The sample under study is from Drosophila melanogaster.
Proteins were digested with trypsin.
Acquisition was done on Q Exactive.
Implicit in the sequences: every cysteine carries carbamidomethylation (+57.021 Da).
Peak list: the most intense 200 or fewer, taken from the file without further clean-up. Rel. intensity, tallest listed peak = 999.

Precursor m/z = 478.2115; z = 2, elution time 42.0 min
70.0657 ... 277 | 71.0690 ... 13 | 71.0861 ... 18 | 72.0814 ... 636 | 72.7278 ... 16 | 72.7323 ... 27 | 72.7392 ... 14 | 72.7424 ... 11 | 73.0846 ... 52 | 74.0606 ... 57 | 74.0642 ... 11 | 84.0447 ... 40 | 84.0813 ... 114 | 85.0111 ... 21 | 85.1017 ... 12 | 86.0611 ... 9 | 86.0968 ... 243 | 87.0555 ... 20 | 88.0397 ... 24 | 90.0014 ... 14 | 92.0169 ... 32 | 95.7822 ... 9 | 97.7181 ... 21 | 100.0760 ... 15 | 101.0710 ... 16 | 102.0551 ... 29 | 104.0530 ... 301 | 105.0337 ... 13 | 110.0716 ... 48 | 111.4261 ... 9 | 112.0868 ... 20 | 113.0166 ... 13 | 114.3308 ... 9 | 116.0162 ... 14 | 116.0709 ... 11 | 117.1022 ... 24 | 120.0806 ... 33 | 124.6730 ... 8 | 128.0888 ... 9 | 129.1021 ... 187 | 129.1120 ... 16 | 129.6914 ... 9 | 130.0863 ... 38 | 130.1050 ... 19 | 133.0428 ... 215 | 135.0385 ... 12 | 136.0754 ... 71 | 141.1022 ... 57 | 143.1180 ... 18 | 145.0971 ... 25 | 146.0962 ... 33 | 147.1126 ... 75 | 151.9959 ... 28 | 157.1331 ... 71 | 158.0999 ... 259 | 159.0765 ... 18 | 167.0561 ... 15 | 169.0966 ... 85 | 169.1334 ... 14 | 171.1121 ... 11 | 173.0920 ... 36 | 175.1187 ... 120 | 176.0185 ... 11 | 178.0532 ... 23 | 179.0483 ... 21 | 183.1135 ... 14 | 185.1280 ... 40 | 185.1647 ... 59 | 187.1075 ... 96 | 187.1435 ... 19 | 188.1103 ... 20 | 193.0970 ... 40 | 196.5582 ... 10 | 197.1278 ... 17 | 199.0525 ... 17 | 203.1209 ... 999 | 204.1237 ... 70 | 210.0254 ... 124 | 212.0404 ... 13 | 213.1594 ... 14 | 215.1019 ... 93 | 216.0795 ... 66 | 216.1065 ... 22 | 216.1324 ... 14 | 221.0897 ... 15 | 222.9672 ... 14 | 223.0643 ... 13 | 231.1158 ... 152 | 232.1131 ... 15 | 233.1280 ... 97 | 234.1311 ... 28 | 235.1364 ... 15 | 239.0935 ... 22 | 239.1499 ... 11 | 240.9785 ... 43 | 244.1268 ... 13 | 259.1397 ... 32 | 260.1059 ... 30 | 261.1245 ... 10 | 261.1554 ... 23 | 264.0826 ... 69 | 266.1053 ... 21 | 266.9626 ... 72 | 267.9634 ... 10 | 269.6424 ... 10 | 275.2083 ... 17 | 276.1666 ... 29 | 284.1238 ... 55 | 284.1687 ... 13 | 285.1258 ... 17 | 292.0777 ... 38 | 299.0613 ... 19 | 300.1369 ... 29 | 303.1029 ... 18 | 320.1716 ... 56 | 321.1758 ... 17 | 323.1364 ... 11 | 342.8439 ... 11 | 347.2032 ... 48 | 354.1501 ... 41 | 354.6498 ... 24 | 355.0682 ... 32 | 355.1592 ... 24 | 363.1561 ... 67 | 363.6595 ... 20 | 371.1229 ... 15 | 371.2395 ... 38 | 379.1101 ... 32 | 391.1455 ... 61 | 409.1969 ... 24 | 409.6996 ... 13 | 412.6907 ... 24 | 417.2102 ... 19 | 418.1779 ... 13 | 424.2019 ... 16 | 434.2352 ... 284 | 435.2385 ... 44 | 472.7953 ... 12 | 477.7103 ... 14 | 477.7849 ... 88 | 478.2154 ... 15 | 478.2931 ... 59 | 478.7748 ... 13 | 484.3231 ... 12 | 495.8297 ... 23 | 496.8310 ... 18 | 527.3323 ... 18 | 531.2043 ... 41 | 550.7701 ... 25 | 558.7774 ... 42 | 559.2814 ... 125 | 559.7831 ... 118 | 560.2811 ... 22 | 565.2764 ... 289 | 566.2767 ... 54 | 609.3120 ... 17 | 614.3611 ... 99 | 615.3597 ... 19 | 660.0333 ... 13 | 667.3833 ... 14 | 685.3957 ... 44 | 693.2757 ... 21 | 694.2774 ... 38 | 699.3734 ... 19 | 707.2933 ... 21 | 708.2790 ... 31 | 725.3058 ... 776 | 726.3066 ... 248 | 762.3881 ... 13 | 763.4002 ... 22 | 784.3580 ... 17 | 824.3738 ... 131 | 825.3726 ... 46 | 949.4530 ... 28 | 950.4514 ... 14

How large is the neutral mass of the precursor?
954.408 Da; that is (m/z − 1.00728) times 2.

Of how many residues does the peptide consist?
8 residues.

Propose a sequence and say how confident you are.
MVCMSATR
Confidence in the match: very strong, 99%

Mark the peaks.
{"175.1187": "y1", "276.1666": "y2", "347.2032": "y3", "434.2352": "y4", "565.2764": "y5", "725.3058": "y6", "363.1561": "y6++", "824.3738": "y7", "412.6907": "y7++", "231.1158": "b2", "391.1455": "b3", "259.1397": "y2-NH3", "417.2102": "y4-NH3", "707.2933": "y6-H2O", "708.2790": "y6-NH3", "354.1501": "y6-H2O++", "203.1209": "a2", "145.0971": "internal-AT-CO", "159.0765": "internal-SA", "173.0920": "internal-AT", "232.1131": "internal-VC-CO", "260.1059": "internal-VC", "264.0826": "internal-CM-CO", "292.0777": "internal-CM", "379.1101": "internal-CMS", "72.0814": "Imm-V", "74.0606": "Imm-T", "104.0530": "Imm-M", "112.0868": "Imm-R-NH3", "129.1120": "Imm-R", "133.0428": "Imm-C(cam)", "204.1237": "a2 isotope", "354.6498": "y6-H2O++ isotope", "363.6595": "y6++ isotope", "435.2385": "y4 isotope", "566.2767": "y5 isotope", "726.3066": "y6 isotope", "825.3726": "y7 isotope"}

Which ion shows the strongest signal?
m/z 203.1209 is labelled a2, which refers to the first 2 residues (MV), charge 1+, minus CO.

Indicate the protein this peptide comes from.
Pre-mRNA-splicing factor CWC22 homolog (ncm, Q9VJ87), residues 508 to 515.

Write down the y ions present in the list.
y1, y2, y3, y4, y5, y6 and y7.